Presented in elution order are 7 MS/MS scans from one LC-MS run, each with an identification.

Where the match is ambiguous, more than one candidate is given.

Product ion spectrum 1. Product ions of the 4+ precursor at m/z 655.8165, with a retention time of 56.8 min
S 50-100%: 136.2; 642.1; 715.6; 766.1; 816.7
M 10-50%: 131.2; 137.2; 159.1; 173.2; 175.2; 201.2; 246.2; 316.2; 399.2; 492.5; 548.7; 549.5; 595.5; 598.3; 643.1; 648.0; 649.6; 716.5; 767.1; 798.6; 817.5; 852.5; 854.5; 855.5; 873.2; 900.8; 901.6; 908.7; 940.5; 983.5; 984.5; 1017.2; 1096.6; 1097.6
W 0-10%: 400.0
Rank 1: SASLDNGGCALTTFSVLEGEKNNHR
Estimated confidence: high, 90%
Close rivals: none
Neutral mass: 2619.237 Da
Annotated peaks: 131.2 -> a2 | 159.1 -> b2 | 175.2 -> y1 | 246.2 -> b3 | 492.5 -> y8(2+) | 548.7 -> y9(2+) | 598.3 -> y10(2+) | 642.1 -> y11(2+) | 715.6 -> y12(2+) | 766.1 -> y13(2+) | 816.7 -> y14(2+) | 854.5 -> y7 | 855.5 -> y7 13C | 873.2 -> y15(2+) | 908.7 -> y16(2+) | 983.5 -> y8 | 1017.2 -> y19(2+) | 1096.6 -> y9 | 1097.6 -> y9 13C

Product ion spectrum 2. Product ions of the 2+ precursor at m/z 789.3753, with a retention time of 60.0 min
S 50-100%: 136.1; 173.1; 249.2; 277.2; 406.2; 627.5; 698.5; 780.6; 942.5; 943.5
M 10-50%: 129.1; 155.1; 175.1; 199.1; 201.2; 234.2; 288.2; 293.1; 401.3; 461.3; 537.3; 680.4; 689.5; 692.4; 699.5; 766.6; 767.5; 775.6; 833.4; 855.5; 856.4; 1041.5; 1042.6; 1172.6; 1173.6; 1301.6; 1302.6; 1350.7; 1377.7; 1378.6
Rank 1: LYEMVSYCQNISK
Estimated confidence: high, 90%
Close rivals: none
Neutral mass: 1576.736 Da
Annotated peaks: 129.1 -> y1-H2O | 136.1 -> imm Y | 234.2 -> y2 | 249.2 -> a2 | 277.2 -> b2 | 406.2 -> b3 | 461.3 -> y4 | 537.3 -> b4 | 692.4 -> y6 | 780.6 -> precursor-H2O(2+) | 855.5 -> y7 | 942.5 -> y8 | 943.5 -> y8 13C | 1041.5 -> y9 | 1172.6 -> y10 | 1173.6 -> y10 13C | 1301.6 -> y11 | 1302.6 -> y11 13C

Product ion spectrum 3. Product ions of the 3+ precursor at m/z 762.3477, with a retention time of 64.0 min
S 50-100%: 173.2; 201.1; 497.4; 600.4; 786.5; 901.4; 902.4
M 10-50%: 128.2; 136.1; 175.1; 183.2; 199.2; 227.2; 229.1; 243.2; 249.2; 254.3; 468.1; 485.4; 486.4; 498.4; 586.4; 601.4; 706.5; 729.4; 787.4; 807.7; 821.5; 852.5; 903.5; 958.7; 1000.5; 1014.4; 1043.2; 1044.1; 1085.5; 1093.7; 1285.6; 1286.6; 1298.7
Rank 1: VTAVDWHFEEAVDGECPPQR
Estimated confidence: high, 90%
Close rivals: none
Neutral mass: 2284.021 Da
Annotated peaks: 173.2 -> a2 | 175.1 -> y1 | 183.2 -> b2-H2O | 201.1 -> b2 | 249.2 -> y4(2+) | 254.3 -> b3-H2O | 497.4 -> y4 | 498.4 -> y4 13C | 600.4 -> y5 | 601.4 -> y5 13C | 729.4 -> y6 | 786.5 -> y7 | 787.4 -> y7 13C | 807.7 -> y14(2+) | 901.4 -> y8 | 902.4 -> y8 13C | 1000.5 -> y9 | 1043.2 -> y18(2+) | 1085.5 -> b9 | 1093.7 -> y19(2+) | 1285.6 -> b11 | 1286.6 -> b11 13C

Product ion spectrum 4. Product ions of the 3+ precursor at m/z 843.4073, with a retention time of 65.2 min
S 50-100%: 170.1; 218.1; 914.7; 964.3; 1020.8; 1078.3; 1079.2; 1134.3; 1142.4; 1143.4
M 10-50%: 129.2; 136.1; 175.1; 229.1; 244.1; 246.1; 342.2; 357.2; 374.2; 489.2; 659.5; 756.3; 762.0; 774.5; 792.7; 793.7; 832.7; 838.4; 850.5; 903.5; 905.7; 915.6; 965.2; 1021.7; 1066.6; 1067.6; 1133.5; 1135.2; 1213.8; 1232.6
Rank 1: STANLPEAHGCCWKTEAQNLKAR
Estimated confidence: high, 90%
Close rivals: none
Neutral mass: 2527.200 Da
Annotated peaks: 175.1 -> y1 | 229.1 -> y2-NH3 | 244.1 -> y4(2+) or b5(2+) | 246.1 -> y2 | 374.2 -> y3 or b4 | 762.0 -> b21(3+) | 903.5 -> b9-H2O | 964.3 -> b18(2+) | 1078.3 -> y19(2+) or b20(2+) | 1142.4 -> b21(2+)

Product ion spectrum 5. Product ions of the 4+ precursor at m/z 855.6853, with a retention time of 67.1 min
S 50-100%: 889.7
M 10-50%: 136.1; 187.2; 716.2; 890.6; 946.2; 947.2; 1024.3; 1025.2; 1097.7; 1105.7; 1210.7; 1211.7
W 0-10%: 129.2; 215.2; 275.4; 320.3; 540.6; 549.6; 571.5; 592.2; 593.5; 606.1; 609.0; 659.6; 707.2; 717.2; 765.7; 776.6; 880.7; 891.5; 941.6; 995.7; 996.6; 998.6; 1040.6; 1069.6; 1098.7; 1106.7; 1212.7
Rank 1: TLSALRSPDVGLYGVIPECGETYHSDLAEAKK
Estimated confidence: high, 90%
Close rivals: none
Neutral mass: 3418.712 Da
Annotated peaks: 129.2 -> y1-H2O | 136.1 -> imm Y | 187.2 -> a2 | 215.2 -> b2 | 275.4 -> y2 | 549.6 -> b11(2+) | 593.5 -> y16(3+) | 606.1 -> b12(2+) | 659.6 -> y6 | 716.2 -> b14(2+) | 765.7 -> b15(2+) | 776.6 -> y14(2+) | 880.7 -> y16-H2O(2+) | 889.7 -> y16(2+) | 941.6 -> b9 | 946.2 -> y17(2+) | 995.7 -> y18(2+) | 998.6 -> y9 | 1024.3 -> y19(2+) | 1040.6 -> b10 | 1097.7 -> b11 | 1098.7 -> b11 13C | 1105.7 -> y20(2+) | 1210.7 -> b12

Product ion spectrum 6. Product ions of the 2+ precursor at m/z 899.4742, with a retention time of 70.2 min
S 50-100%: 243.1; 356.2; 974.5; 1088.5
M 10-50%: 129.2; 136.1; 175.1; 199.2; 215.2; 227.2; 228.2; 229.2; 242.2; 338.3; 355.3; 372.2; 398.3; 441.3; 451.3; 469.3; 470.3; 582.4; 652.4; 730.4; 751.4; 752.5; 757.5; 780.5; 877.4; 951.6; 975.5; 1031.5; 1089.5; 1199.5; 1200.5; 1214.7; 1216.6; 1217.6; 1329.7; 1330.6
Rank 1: ELLILQGGPPQSCTDVK
Estimated confidence: high, 90%
Close rivals: none
Neutral mass: 1796.934 Da
Annotated peaks: 129.2 -> y1-H2O | 215.2 -> a2 | 228.2 -> y2-H2O | 229.2 -> y2-NH3 | 243.1 -> b2 | 338.3 -> b3-H2O | 356.2 -> b3 | 441.3 -> a4 | 451.3 -> b4-H2O | 469.3 -> b4 | 470.3 -> b4 13C | 582.4 -> b5 | 652.4 -> y6 | 780.5 -> y7 | 877.4 -> y8 | 974.5 -> y9 | 975.5 -> y9 13C | 1031.5 -> y10 | 1088.5 -> y11 | 1089.5 -> y11 13C | 1199.5 -> y12-NH3 | 1200.5 -> y12-NH3 13C | 1216.6 -> y12 | 1217.6 -> y12 13C | 1329.7 -> y13 | 1330.6 -> y13 13C

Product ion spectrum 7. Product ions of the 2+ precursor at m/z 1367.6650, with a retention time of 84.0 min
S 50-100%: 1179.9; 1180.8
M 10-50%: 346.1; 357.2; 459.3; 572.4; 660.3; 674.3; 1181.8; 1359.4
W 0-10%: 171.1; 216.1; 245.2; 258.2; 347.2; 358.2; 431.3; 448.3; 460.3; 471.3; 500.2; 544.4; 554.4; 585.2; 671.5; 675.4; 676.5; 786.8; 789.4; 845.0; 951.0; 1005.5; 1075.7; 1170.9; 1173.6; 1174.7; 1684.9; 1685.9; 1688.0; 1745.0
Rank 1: NNQLDPTSKEDFLNICIEPDTISK
Estimated confidence: high, 90%
Close rivals: none
Neutral mass: 2733.315 Da
Annotated peaks: 216.1 -> y2-H2O | 347.2 -> y3 | 357.2 -> b3 | 431.3 -> y4-NH3 | 448.3 -> y4 | 585.2 -> b5 | 660.3 -> y6 | 789.4 -> y7 | 1005.5 -> y9 | 1075.7 -> y19(2+)

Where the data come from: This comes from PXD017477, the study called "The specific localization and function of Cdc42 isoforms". The sample analysed here came from Homo sapiens. Conditions of this sample: strain: HEK; material: cell lysate; extract: GFP-Trap immunoprecipitation, on-bead trypsin/LysC digest; time: 2 days after transfection. Proteins were proteolysed with trypsin. MS2 spectra: HCD, acquired on Orbitrap Fusion. Expect fragment mass errors of up to 0.5 m/z.